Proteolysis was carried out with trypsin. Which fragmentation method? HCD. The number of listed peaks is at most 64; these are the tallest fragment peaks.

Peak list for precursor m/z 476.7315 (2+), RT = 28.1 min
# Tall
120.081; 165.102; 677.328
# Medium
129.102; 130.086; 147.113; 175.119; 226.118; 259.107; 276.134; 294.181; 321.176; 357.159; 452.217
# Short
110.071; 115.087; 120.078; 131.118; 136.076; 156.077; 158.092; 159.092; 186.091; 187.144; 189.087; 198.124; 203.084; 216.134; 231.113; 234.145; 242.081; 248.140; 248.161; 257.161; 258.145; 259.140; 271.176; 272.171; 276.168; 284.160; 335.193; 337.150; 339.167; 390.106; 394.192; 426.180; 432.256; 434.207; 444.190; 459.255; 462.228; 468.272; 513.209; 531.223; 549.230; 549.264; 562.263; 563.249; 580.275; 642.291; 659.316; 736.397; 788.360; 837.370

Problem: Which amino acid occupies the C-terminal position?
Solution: Lysine, K.

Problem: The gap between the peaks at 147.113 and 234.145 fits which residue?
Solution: The spacing comes out at 87.032. That corresponds to serine (S), residue mass 87.032.

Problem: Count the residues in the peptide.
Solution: Residue count: 8.

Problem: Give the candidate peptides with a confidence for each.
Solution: FQPQMSSK
Posterior probability: 99%

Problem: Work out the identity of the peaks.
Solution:
120.08,immonium F
677.33,y6
147.11,y1
129.10,y1-H2O
226.12,int(QP)
452.22,y4
130.09,y1-NH3
276.13,b2
357.16,int(PQM)
259.11,b2-NH3
321.18,y3
580.28,y5
563.25,y5-NH3
444.19,int(PQMS)
339.17,y6++
234.15,y2
198.12,int(QP-CO)
788.36,y7-NH3
562.26,y5-H2O
659.32,y6-H2O
434.21,y4-H2O
394.19,y7-H2O++
248.14,a2
216.13,y2-H2O
531.22,int(PQMSS)

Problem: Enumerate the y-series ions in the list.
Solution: y1, y2, y3, y4, y5 and y6.